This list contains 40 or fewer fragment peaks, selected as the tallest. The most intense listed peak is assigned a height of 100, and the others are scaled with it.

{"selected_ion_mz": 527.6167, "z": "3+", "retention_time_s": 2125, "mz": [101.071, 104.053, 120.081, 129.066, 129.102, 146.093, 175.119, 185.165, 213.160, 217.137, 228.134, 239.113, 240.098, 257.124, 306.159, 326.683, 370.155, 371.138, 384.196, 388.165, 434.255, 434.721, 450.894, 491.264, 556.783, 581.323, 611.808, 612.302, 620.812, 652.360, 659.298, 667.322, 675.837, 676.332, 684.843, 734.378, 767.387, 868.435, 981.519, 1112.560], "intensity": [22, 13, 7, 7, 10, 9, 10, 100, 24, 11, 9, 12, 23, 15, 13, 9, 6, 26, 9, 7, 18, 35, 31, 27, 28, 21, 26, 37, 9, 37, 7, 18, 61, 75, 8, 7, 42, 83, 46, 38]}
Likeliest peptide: LVQQMLTDAFKMR - high
Cleavages seen: 12 of 12
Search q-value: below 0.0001
Protein's organism: Akkermansia muciniphila
Precursor neutral mass: 1579.828 Da
Order not fixed by the main ion series: none
Interpreted peaks: 175.119: y1 | 306.159: y2 | 434.255: y3 | 581.323: y4 | 652.360: y5 | 326.683: y5^2 | 767.387: y6 | 384.196: y6^2 | 868.435: y7 | 434.721: y7^2 | 981.519: y8 | 491.264: y8^2 | 1112.560: y9 | 556.783: y9^2 | 620.812: y10^2 | 684.843: y11^2 | 734.378: y12^2 | 213.160: b2 | 611.808: y10-H2O^2 | 612.302: y10-NH3^2 | 675.837: y11-H2O^2 | 676.332: y11-NH3^2 | 185.165: a2 | 228.134: internal VQ | 257.124: internal QQ | 388.165: internal QQM | 101.071: Imm-Q | 104.053: Imm-M | 120.081: Imm-F

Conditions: Source organism: Akkermansia muciniphila ATCC BAA-835. Sample details: strain: MucT (ATCC BAA-835); material: cells; medium: basal medium; treatment: vehicle control; time: 21 h. The digest was prepared with trypsin. Mass spectrometer: Orbitrap Exploris 480. Fragmentation method: HCD.